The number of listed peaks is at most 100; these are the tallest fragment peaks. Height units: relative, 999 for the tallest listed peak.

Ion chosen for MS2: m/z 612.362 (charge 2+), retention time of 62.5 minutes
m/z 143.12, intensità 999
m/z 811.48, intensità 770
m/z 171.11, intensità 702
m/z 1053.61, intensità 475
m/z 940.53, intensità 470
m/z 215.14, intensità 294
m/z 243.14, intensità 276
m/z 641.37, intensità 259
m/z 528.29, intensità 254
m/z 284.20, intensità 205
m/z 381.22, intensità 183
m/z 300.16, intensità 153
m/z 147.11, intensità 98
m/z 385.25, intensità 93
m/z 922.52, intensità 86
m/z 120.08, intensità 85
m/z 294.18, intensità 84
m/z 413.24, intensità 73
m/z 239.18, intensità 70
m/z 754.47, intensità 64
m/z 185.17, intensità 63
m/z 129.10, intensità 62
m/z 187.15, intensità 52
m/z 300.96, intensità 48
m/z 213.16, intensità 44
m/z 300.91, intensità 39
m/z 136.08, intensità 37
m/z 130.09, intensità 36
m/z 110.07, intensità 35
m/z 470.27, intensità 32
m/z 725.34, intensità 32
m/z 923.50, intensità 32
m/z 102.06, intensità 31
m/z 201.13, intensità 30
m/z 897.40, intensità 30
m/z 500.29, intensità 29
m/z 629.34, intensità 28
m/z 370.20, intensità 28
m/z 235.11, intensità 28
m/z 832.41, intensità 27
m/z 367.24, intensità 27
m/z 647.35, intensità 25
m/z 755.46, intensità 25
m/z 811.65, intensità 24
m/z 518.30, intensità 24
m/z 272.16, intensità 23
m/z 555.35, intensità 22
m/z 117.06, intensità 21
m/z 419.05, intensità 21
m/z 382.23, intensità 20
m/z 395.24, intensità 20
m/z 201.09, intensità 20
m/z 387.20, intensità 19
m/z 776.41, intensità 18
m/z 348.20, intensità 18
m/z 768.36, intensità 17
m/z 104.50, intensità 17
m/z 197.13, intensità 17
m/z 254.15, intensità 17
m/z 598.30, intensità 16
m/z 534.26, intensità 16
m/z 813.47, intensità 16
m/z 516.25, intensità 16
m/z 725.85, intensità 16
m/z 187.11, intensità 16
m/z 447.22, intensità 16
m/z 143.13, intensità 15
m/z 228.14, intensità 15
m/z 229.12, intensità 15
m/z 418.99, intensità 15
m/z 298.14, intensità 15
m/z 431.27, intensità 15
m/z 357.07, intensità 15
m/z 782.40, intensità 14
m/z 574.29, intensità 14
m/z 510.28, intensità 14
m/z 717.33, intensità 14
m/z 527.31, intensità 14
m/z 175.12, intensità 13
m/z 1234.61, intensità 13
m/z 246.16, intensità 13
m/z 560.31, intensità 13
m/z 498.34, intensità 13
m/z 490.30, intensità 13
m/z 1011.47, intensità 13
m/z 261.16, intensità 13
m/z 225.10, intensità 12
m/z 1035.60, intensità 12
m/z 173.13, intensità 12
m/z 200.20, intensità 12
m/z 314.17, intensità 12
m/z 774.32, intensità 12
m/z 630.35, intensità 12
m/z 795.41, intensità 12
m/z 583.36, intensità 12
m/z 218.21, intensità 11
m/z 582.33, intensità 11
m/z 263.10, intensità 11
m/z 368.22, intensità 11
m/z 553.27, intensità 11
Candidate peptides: {"AVLEGIIFSFK": "near certain, 99%"}
PTMs: none
Calculated mass: 1222.6962 Da
Bonds covered: 9 of 10
Stretches of unproven order: A1-V2
Peak labels:
mz,ion
102.06,immonium E
120.08,immonium F
129.10,y1-H2O
130.09,y1-NH3
143.12,a2
147.11,y1
171.11,b2
185.17,internal-VL-CO
213.16,internal-VL
215.14,internal-LE-CO
235.11,internal-FS
243.14,internal-LE
261.16,internal-IF
284.20,b3
294.18,y2
300.16,internal-LEG
348.20,internal-IFS
381.22,y3
385.25,a4
395.24,b4-H2O
413.24,b4
431.27,internal-GIIF
470.27,b5
510.28,y4-H2O
518.30,y9-H2O²⁺
527.31,y9²⁺
528.29,y4
555.35,a6
583.36,b6
641.37,y5
754.47,y6
811.48,y7
922.52,y8-H2O
923.50,y8-NH3
940.53,y8
1035.60,y9-H2O
1053.61,y9

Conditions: The sample: material: bacterial cells; medium: meat simulation medium; time: exponential growth phase. Proteolytic enzyme: trypsin. Note that the data were acquired on Q Exactive HF-X with HCD fragmentation.